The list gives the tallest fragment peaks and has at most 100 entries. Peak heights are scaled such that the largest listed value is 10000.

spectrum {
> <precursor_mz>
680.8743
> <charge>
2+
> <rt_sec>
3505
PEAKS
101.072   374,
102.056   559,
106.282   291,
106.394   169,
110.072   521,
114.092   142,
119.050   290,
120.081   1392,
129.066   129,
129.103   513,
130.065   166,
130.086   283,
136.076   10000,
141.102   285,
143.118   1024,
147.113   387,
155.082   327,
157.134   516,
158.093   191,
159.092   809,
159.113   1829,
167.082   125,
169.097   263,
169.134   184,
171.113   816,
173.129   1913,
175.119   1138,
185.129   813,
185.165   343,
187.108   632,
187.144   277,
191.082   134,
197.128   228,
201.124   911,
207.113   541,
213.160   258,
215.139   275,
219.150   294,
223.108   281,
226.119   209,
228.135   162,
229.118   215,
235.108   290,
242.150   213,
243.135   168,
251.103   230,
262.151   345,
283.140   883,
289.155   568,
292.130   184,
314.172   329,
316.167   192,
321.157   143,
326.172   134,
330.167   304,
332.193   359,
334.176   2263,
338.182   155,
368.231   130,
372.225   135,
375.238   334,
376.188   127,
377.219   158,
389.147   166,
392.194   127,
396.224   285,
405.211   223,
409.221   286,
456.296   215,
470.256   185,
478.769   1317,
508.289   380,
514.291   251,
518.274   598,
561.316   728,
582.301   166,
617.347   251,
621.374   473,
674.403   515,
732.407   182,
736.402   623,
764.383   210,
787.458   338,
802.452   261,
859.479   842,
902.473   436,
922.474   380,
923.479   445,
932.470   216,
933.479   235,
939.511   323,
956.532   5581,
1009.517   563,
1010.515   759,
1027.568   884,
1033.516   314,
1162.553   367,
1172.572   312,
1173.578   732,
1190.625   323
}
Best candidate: GLYAPGQLWLSR (firm)
Mods: none; Monoisotopic mass: 1359.7299 Da; Mass error: +3.0 ppm; Matched intensity: 61%; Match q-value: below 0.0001; Neutral mass: 1359.734 Da
What each peak is:
ion	m/z
immonium Q	101.072
immonium Y	136.076
internal AP-CO	141.102
a2	143.118
internal PG	155.082
y1-NH3	158.093
immonium W	159.092
internal AP	169.097
b2	171.113
internal LS-CO	173.129
y1	175.119
internal LS	201.124
internal YA-CO	207.113
internal APG	226.119
internal YA	235.108
internal QL	242.150
y2	262.151
internal PGQ	283.140
b3-H2O	316.167
b3	334.176
y3	375.238
a4	377.219
internal PGQL	396.224
b4	405.211
y8-NH3^2	470.256
y8^2	478.769
y9^2	514.291
y4	561.316
internal PGQLW	582.301
y5	674.403
y6	802.452
y7	859.479
y8-NH3	939.511
y8	956.532
y9	1027.568
y10	1190.625
Another precursor seems to contribute: SVYSWDIVAYR (2+, m/z 679.84): b2 187.108, y2 338.182, y3 409.221, y4 508.289, y5 621.374, y6 736.402, y7 922.474, y8 1009.517, y9 1172.572

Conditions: Cleavage enzyme: trypsin. How were the ions fragmented? By HCD.